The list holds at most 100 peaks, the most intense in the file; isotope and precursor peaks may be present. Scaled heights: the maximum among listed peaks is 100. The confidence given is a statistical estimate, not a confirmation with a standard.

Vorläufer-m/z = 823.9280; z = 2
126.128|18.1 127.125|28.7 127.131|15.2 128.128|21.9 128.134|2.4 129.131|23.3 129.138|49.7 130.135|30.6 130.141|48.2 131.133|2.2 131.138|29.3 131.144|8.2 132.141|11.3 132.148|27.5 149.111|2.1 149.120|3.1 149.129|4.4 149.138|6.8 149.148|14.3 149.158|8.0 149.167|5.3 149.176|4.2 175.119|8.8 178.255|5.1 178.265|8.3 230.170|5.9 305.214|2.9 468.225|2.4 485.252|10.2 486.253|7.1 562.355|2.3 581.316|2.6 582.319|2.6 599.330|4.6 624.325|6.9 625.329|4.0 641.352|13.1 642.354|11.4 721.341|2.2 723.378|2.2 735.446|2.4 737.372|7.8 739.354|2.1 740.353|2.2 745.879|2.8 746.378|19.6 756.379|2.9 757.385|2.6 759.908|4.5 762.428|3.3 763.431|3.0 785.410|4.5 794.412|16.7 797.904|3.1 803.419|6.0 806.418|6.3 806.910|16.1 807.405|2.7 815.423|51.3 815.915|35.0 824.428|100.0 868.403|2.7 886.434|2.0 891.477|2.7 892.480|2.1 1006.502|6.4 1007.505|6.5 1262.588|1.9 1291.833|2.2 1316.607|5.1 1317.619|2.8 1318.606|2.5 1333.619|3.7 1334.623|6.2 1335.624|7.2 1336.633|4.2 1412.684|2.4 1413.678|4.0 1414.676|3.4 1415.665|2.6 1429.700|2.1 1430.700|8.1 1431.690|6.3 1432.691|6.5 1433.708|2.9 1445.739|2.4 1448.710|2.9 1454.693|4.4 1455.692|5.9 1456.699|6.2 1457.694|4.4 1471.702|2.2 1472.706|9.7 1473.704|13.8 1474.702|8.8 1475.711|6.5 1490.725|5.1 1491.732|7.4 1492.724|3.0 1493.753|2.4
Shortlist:
- EK[+304.2071]AEEDRYFR: very high
PTMs: a TMTpro tag on K2
Formula: C66[13C]7H112N18[15N]2O23
Theoretical neutral mass: 1645.8385 Da
Protein: ATPase inhibitor, mitochondrial (Atp5if1, O35143)
Protein positions: 51-60
Protein's organism: Mus musculus
Peak labels: 126.128 [tag reporter], 127.125 [tag reporter], 127.131 [tag reporter], 128.128 [tag reporter], 128.134 [tag reporter], 129.131 [tag reporter], 129.138 [tag reporter], 130.135 [tag reporter], 130.141 [tag reporter], 131.133 [tag reporter], 131.138 [tag reporter], 131.144 [tag reporter], 132.141 [tag reporter], 132.148 [tag reporter], 175.119 [y1], 305.214 [tag ion], 468.225 [y3-NH3], 485.252 [y3], 562.355 [b2], 624.325 [y4-NH3], 625.329 [y4-NH3 iso1], 641.352 [y4], 739.354 [y5-NH3], 756.379 [y5], 757.385 [y5 iso1], 762.428 [b4], 763.431 [b4 iso1], 815.423 [precursor-NH3++], 868.403 [y6-NH3], 891.477 [b5], 892.480 [b5 iso1], 1006.502 [b6], 1007.505 [b6 iso1], 1455.692 [b9-NH3], 1456.699 [b9-NH3 iso1], 1457.694 [b9-NH3 iso2]

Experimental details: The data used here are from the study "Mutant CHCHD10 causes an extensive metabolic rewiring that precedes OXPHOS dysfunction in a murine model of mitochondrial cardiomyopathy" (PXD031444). Sample source (organism): Mus musculus. Experimental condition: material: heart. Digestion was done with trypsin. MS instrument: Orbitrap Fusion Lumos | fragmentation: HCD.